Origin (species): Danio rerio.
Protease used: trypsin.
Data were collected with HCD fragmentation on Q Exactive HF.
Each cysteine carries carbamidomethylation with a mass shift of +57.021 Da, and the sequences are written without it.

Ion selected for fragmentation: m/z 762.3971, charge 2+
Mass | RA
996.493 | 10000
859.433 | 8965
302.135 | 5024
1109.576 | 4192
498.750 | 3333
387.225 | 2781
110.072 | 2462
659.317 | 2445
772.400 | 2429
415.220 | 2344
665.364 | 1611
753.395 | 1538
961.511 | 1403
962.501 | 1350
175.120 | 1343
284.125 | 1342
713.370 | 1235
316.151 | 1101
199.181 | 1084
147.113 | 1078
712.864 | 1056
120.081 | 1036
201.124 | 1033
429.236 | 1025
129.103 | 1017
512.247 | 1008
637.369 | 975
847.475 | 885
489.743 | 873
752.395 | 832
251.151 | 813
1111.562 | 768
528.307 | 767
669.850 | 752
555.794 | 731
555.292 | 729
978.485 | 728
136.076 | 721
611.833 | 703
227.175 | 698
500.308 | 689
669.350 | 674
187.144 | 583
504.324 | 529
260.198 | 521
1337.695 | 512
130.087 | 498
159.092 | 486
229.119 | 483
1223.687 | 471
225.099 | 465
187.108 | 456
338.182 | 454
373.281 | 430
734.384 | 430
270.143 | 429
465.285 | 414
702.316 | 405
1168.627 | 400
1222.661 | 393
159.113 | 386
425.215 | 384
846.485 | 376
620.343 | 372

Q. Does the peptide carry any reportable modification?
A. Negative.

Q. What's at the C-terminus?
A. Arginine, written R.

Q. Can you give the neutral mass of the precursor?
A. Using (m/z − 1.00728) × 2, the mass is 1522.780 Da.

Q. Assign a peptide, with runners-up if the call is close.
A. VSDILHSIFSSYR
How sure: very strong, 99%
Runners-up: -

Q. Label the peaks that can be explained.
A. 110.072 is imm H, 120.081 is imm F, 136.076 is imm Y, 159.113 is a_2+, 175.120 is y_1+, 187.108 is b_2+, 199.181 is int(IL-CO), 201.124 is int(SI), 225.099 is int(HS), 227.175 is int(IL), 229.119 is int(DI), 251.151 is int(LH), 284.125 is b_3-H2O+, 302.135 is b_3+, 316.151 is int(SDI), 338.182 is y_2+, 387.225 is a_4+, 415.220 is b_4+, 425.215 is y_3+, 429.236 is int(SDIL), 489.743 is y_8-H2O++, 498.750 is y_8++, 500.308 is a_5+, 512.247 is y_4+, 528.307 is b_5+, 555.292 is y_9++, 555.794 is y_9++ iso1, 611.833 is y_10++, 637.369 is a_6+, 659.317 is y_5+, 665.364 is b_6+, 669.350 is y_11++, 669.850 is y_11++ iso1, 712.864 is y_12++, 713.370 is y_12++ iso1, 734.384 is b_7-H2O+, 752.395 is b_7+, 753.395 is p-H2O++, 772.400 is y_6+, 847.475 is b_8-H2O+, 859.433 is y_7+, 978.485 is y_8-H2O+, 996.493 is y_8+, 1109.576 is y_9+, 1222.661 is y_10+, 1337.695 is y_11+

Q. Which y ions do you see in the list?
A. y1, y2, y3, y4, y5, y6, y7, y8, y9, y10, y11 and y12.

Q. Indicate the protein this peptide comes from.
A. Importin-5 (kpnb3, B8JHR9), residues 838 to 850.

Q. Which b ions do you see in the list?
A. b2, b3, b4, b5, b6 and b7.